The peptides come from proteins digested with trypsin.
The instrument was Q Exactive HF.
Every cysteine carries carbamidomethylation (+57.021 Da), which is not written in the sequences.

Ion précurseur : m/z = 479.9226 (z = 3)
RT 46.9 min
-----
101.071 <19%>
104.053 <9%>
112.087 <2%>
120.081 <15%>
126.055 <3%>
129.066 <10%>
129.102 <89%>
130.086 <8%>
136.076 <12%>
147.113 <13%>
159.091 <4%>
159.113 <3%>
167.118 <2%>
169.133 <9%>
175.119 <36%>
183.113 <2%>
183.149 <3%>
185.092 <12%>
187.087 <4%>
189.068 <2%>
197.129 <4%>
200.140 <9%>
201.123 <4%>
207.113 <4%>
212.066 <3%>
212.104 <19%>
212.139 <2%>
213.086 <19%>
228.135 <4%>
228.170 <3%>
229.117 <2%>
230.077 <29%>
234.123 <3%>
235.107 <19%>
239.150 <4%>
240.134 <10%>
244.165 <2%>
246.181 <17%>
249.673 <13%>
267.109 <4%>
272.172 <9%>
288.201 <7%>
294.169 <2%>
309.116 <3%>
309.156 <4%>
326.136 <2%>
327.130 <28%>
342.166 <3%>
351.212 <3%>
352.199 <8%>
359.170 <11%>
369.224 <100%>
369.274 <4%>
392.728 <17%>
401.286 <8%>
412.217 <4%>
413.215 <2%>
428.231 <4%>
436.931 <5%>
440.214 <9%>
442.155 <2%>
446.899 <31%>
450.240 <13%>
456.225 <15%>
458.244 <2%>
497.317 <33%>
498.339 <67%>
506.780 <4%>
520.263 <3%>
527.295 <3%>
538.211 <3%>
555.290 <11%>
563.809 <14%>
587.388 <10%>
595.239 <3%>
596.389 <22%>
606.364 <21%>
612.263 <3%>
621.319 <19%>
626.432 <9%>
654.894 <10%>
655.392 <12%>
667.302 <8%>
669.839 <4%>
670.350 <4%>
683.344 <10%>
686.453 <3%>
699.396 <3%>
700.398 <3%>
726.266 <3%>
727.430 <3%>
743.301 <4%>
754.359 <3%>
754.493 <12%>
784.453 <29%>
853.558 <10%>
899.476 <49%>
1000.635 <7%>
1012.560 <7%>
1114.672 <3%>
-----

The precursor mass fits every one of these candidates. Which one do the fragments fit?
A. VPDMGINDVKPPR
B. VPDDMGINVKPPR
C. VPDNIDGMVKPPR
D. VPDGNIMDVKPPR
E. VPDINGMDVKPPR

C (VPDNIDGMVKPPR). Series b and y, matched ions: 9 for A, 9 for B, 16 for C, 9 for D and 11 for E.

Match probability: 99%
Peak labels:
175.119,y1
272.172,y2
369.224,y3
497.317,y4
596.389,y5
727.430,y6
784.453,y7
392.728,y7(2+)
899.476,y8
450.240,y8(2+)
1012.560,y9
506.780,y9(2+)
563.809,y10(2+)
621.319,y11(2+)
669.839,y12(2+)
446.899,y12(3+)
197.129,b2
351.212,y3-H2O
352.199,y3-NH3
555.290,y10-NH3(2+)
169.133,a2
327.130,internal PDN
440.214,internal PDNI
612.263,internal PDNIDG
104.053,immonium M
112.087,immonium R-NH3